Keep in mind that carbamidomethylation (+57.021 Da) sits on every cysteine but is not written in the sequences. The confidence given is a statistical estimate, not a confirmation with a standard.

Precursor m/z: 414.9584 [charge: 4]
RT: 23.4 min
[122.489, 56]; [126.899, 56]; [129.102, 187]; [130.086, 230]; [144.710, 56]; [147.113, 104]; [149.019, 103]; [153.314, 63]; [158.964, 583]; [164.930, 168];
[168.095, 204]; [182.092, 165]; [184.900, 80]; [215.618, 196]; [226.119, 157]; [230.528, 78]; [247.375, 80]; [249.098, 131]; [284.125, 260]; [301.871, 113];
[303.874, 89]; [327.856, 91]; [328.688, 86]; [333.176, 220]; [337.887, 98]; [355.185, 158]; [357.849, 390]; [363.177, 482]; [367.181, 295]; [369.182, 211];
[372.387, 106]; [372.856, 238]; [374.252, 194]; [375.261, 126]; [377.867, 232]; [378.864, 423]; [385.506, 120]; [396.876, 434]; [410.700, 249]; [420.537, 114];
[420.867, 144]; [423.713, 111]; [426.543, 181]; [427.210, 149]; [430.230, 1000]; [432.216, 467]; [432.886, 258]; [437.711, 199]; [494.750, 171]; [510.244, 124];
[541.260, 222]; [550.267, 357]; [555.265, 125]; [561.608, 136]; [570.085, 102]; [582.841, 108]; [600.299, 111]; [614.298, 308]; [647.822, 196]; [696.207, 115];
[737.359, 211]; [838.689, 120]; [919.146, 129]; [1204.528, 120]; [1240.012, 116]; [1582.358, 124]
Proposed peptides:
1) PQHPEREPQQPGEK (99%)
Modifications: none; Elemental formula: C70H109N23O24; Mass error: +1.8 ppm; Explained intensity: 43%; Cleavages seen: 7 of 13; Stretches of unproven order: P1-Q2, P4-E7, P8-Q9, G12-E13
Interpreted peaks:
m/z 430.230: y4
m/z 363.177: b3
m/z 432.216: y11^3
m/z 550.267: b9^2
m/z 614.298: b10^2
m/z 367.181: b9^3
m/z 284.125: int. PGE
m/z 410.700: parent-NH3^4
m/z 130.086: y1-NH3
m/z 541.260: y5-NH3
m/z 333.176: y3
m/z 737.359: int. PEREPQ
m/z 437.711: b7^2
m/z 215.618: y4^2
m/z 647.822: y11^2
m/z 129.102: y1-H2O
m/z 182.092: b3^2
m/z 226.119: b2
m/z 147.113: y1

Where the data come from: Digestion: trypsin. Acquisition instrument: Q Exactive HF.